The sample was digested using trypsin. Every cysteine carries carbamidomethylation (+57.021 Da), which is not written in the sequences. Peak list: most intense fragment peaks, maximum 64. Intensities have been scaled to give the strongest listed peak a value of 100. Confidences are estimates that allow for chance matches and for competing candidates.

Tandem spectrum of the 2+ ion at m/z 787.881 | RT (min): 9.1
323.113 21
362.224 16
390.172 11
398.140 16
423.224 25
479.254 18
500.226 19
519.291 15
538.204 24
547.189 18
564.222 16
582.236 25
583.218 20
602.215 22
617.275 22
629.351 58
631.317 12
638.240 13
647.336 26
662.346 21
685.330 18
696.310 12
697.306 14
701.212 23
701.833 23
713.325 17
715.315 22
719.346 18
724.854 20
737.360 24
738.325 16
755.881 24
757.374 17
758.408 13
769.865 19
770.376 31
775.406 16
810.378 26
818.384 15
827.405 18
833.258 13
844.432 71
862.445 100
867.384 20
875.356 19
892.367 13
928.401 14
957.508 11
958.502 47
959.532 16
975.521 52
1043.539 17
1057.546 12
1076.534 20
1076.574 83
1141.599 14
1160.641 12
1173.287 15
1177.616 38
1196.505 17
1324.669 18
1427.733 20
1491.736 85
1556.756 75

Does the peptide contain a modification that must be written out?
Yes, the peptide is modified: oxidation on M1.

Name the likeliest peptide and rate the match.
M(+15.99)SYTTLSQQTGVSR [99%]

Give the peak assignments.
862.445 = y8, 1076.574 = y10, 844.432 = y8-H2O, 975.521 = y9, 958.502 = y9-NH3, 1177.616 = y11, 647.336 = y6, 755.881 = p-CH4SO++, 1427.733 = y13, 479.254 = y9-H2O++, 685.330 = a6, 1196.505 = b11-H2O, 713.325 = b6, 775.406 = y7, 398.140 = b3, 519.291 = y5, 928.401 = b8, 957.508 = y9-H2O

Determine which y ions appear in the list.
y5, y6, y7, y8, y9, y10, y11 and y13.

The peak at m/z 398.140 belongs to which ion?
The peak at m/z 398.140 is assigned to b3, which represents the first 3 residues (MSY), charge 1+.

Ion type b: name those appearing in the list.
b3, b6 and b8.